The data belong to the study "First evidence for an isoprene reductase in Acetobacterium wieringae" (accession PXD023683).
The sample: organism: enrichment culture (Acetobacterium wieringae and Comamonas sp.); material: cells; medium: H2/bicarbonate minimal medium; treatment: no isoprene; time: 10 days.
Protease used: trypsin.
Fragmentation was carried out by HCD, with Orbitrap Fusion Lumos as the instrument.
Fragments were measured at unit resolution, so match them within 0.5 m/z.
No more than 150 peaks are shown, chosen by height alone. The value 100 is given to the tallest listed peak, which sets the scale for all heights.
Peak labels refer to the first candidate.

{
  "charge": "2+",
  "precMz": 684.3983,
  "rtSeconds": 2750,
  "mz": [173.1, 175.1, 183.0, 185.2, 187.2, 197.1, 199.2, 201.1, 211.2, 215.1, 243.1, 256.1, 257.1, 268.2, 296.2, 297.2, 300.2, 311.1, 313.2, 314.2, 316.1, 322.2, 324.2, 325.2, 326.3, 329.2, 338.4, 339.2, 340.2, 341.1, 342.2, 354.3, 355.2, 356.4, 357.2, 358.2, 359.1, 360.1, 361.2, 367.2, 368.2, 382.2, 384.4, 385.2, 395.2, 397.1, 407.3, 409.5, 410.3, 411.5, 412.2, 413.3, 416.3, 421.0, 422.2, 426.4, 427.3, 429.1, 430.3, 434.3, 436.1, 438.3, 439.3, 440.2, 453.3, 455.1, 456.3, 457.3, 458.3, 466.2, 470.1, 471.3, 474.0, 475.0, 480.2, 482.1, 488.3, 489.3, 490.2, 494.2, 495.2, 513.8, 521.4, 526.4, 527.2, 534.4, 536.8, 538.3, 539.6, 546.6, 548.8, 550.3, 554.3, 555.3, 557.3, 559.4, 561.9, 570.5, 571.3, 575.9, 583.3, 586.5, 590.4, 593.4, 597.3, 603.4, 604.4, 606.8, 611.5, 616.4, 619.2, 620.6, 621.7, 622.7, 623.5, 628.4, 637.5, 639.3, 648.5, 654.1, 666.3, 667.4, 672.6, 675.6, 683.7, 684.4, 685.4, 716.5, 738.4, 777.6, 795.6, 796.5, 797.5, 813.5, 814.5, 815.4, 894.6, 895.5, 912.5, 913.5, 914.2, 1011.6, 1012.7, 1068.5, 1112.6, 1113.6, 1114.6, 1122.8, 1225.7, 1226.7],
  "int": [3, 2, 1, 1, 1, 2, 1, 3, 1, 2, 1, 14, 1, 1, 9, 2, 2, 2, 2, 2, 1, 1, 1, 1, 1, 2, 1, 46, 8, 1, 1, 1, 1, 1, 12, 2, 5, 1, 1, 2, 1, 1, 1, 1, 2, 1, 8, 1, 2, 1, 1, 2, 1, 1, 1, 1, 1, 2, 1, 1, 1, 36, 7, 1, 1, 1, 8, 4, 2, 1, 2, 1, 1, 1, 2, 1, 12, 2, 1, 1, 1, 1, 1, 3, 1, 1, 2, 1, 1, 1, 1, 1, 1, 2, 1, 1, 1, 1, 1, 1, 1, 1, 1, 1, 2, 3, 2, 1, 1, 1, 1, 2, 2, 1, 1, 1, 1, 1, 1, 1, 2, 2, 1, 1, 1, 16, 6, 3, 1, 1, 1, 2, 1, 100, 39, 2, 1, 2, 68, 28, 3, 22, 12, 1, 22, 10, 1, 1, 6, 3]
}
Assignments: 175.1 y1 +R; 488.3 y4 +EAL; 603.4 y5 +D; 716.5 y6 +L; 813.5 y7 +P; 407.3 y7 2+; 912.5 y8 +V; 1011.6 y9 +V; 1112.6 y10 +T; 1225.7 y11 +L; 256.1 b2 +(carb)-VL; 357.2 b3 +T; 456.3 b4 +V; 796.5 y7-NH3; 339.2 b3-H2O; 438.3 b4-H2O; 358.2 b3 isotope; 489.3 y4 isotope; 797.5 y7-NH3 isotope; 814.5 y7 isotope; 913.5 y8 isotope; 1012.7 y9 isotope; 1113.6 y10 isotope; 1226.7 y11 isotope
Possible sequences:
* (carb)-VLTVVPLDEALR (0.80)
Neutral mass: 1366.782 Da